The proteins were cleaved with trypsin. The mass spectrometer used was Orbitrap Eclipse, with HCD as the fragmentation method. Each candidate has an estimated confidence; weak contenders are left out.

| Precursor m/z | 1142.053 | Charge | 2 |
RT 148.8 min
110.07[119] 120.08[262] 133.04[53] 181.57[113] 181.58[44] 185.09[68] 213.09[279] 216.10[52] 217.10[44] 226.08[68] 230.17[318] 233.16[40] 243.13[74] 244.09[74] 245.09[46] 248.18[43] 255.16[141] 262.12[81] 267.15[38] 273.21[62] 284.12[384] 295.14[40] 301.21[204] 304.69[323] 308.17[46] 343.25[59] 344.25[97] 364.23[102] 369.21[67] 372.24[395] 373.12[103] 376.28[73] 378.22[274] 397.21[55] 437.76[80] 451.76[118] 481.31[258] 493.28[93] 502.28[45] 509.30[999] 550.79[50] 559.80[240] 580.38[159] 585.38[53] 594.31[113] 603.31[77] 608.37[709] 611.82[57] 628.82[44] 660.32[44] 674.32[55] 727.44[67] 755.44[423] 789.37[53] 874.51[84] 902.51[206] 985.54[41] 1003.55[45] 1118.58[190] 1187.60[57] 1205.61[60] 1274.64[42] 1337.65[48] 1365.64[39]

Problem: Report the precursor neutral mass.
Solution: Taking the proton mass 1.00728 off the m/z and then multiplying by 2 gives 2282.091 Da.

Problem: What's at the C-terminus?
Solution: Residue: leucine or isoleucine (L/I).

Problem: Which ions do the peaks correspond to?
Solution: b1 (301.21) | b2 (372.24) | b3 (509.30) | b4 (608.37) | b5 (755.44) | b6 (902.51) | b7 (1003.55) | b8 (1118.58) | b9 (1205.61) | b9(2+) (603.31) | b10 (1365.64) | b12(2+) (789.37) | y2-H2O (243.13) | b7-H2O (985.54) | b9-H2O (1187.60) | b9-H2O(2+) (594.31) | b10-H2O(2+) (674.32) | a1 (273.21) | a2 (344.25) | a3 (481.31) | a4 (580.38) | a5 (727.44) | a6 (874.51) | a10 (1337.65) | int(PD-CO) (185.09) | int(PD) (213.09) | int(NE-CO) (216.10) | int(NE-H2O) (226.08) | int(NE) (244.09) | int(FN) (262.12) | int(FF-CO) (267.15) | int(PDA) (284.12) | int(FF) (295.14) | int(AHV) (308.17) | int(C(+57.02)PD) (373.12) | int(PDAL) (397.21) | imm. H (110.07) | imm. F (120.08) | imm. C(cam) (133.04) | intact tag (230.17)

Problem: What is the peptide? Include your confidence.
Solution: (+229.16)-AAHVFFTDSC(+57.02)PDALFNEL
Estimated confidence: firm, 99%

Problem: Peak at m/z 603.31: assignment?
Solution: The ion b9(2+) accounts for m/z 603.31: the first 9 residues (AAHVFFTDS), charge 2+.

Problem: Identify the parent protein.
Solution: Syntaxin-binding protein 1 (Stxbp1, O08599), residues 101 to 118.